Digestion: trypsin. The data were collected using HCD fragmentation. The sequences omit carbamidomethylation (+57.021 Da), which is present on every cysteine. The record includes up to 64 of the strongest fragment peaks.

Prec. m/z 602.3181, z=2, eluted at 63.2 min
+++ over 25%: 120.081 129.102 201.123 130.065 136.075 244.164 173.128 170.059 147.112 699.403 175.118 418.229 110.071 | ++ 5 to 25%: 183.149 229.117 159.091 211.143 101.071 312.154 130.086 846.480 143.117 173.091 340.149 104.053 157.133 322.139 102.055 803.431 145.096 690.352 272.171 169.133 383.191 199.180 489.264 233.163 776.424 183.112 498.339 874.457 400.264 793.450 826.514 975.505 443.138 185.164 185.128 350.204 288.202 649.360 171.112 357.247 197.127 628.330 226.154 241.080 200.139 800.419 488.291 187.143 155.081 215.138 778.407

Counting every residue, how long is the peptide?
Number of residues: 11.

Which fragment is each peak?
147.112 y1 +K
244.164 y2 +P
357.247 y3 +L
488.291 y4 +M
690.352 y6 +SN[Deamidated]
803.431 y7 +L
874.457 y8 +A
975.505 y9 +T
229.117 b2 +DL
129.102 y1-H2O
130.086 y1-NH3
226.154 y2-H2O
312.154 b3-H2O
383.191 b4-H2O
201.123 a2
104.053 immonium M

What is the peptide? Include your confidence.
DLTALSN[Deamidated]MLPK 0.99

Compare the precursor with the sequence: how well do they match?
The theoretical value, m/z 602.3181, yields a relative error of 0.0 ppm.

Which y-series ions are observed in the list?
y1, y2, y3, y4, y6, y7, y8 and y9.

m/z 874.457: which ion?
m/z 874.457 is labelled y8, which refers to the last 8 residues (ALSNMLPK), charge 1+.

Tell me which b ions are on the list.
b2.